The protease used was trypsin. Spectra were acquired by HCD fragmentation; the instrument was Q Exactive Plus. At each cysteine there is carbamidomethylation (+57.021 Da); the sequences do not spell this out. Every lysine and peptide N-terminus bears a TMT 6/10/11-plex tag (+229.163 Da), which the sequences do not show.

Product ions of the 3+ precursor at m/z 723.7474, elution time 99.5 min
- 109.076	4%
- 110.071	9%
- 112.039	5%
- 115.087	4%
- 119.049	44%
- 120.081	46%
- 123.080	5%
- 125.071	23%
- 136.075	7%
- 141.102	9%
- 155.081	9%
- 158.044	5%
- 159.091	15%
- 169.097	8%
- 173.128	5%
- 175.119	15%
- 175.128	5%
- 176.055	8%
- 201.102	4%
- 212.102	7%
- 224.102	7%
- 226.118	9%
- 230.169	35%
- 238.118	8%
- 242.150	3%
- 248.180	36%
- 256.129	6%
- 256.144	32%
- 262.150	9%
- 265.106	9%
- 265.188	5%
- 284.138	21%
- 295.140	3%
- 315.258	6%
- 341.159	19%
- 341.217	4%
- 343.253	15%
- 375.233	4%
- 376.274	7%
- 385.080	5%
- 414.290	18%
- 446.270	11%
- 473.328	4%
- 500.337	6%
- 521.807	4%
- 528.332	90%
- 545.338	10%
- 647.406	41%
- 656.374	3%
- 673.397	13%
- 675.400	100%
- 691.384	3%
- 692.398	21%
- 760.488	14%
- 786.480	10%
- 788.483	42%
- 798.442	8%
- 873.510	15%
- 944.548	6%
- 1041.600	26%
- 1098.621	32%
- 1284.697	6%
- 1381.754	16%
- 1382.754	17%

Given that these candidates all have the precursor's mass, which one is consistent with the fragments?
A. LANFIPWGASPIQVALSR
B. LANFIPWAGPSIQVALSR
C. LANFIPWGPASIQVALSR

The answer is LANFIPWGPASIQVALSR, option C. Tally of matched b and y ions: 17 for A, 17 for B and 19 for C.

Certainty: near certain, 99%
Fragment annotation:
- 120.081: immonium F
- 141.102: internal PA-CO
- 155.081: internal GP
- 159.091: immonium W
- 169.097: internal PA
- 175.119: y1
- 226.118: internal GPA
- 230.169: tag ion
- 238.118: internal PAS-H2O
- 242.150: internal IQ
- 256.129: internal PAS
- 256.144: internal PW-CO
- 262.150: y2
- 284.138: internal PW
- 315.258: a1
- 341.159: internal PWG
- 341.217: internal IQV
- 343.253: b1
- 375.233: y3
- 414.290: b2
- 446.270: y4
- 500.337: a3
- 528.332: b3
- 545.338: y5
- 647.406: a4
- 656.374: y6-NH3
- 673.397: y6
- 675.400: b4
- 691.384: y13++
- 760.488: a5
- 786.480: y7
- 788.483: b5
- 873.510: y8
- 944.548: y9
- 1041.600: y10
- 1098.621: y11
- 1284.697: y12
- 1381.754: y13
- 1382.754: y13 M+1